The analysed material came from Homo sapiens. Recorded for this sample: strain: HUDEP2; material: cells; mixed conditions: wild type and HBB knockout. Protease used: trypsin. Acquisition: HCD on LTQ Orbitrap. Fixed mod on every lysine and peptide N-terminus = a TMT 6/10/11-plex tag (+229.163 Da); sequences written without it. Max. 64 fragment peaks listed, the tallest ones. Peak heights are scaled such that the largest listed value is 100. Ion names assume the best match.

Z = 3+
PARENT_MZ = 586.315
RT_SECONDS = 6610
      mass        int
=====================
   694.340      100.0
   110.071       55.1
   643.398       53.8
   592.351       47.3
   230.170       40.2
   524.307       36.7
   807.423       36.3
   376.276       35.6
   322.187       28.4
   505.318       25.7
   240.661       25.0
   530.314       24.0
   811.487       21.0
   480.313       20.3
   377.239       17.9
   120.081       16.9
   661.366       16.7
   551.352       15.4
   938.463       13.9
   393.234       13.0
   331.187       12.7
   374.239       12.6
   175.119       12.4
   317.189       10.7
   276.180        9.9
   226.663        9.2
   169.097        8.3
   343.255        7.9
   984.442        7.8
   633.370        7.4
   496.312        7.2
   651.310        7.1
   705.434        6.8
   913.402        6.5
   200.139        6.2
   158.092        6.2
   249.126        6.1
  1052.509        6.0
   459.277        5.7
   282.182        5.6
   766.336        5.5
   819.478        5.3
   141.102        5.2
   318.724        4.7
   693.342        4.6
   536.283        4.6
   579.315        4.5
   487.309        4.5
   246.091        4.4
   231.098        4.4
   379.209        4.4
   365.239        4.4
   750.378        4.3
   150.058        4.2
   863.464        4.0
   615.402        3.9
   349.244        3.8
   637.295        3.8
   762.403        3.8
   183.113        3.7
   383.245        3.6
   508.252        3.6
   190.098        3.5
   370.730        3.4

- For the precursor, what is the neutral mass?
  Computed: 1755.923 Da. Method: (m/z − 1.00728) × 3.

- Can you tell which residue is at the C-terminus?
  K (lysine).

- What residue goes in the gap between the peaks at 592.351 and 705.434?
  The gap equals 113.083 and corresponds to leucine or isoleucine (L/I), which has a residue mass of 113.084.

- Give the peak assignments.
  y1 +K at 376.28 | y2 +E at 505.32 | y3 +S at 592.35 | y4 +L at 705.43 | y5 +N at 819.48 | b1 +Y at 393.23 | b2 +W at 579.32 | b3 +D at 694.34 | b4 +L at 807.42 | b5 +M at 938.46 | b6 +N at 1052.51 | y2-H2O at 487.31 | a1 at 365.24 | intact tag at 230.17

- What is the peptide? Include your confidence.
  YWDLMNLSEK
Estimated confidence: 99%
Likely interfering peptide: FFHLAFEEEFGR/3 at m/z 586.63, with y1 at 175.12 | y3 at 379.21 | y4 at 508.25 | b2 at 524.31 | y5 at 637.30 | b3 at 661.37 | y6 at 766.34 | y7 at 913.40 | y8 at 984.44